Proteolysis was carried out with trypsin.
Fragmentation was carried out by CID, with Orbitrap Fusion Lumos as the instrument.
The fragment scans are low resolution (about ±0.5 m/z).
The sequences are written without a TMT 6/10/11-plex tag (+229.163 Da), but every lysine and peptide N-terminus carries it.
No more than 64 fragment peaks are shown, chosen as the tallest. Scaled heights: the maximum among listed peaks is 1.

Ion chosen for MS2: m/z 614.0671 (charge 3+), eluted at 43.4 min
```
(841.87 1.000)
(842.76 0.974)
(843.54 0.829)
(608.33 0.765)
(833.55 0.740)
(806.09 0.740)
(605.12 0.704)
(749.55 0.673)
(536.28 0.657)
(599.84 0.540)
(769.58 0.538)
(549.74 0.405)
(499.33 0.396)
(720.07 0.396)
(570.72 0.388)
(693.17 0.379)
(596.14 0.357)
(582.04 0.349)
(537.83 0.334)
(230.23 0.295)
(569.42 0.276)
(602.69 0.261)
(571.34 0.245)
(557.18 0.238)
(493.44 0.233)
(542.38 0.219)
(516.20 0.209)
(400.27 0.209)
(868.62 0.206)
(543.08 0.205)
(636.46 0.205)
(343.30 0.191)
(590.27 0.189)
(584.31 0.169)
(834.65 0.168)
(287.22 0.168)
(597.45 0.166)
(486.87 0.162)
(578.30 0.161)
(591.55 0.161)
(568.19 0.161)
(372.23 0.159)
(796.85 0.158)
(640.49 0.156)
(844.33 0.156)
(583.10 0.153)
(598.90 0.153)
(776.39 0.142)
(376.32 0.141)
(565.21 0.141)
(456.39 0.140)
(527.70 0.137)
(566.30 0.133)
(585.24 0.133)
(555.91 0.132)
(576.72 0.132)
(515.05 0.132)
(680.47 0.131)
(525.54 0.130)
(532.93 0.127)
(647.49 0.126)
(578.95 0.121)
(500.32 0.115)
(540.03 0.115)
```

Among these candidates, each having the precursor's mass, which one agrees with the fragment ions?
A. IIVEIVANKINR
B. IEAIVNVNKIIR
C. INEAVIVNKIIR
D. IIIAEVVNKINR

Answer: D

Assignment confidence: 98%
Fragment ions:
b1	343.30
b2	456.39
y6(2+)	486.87
y7(2+)	536.28
b3	569.42
precursor-H2O(3+)	608.33
y9(2+)	636.46
b4	640.49
y10(2+)	693.17
b9(2+)	720.07
y11(2+)	749.55
b5	769.58
b11(2+)	833.55
b6	868.62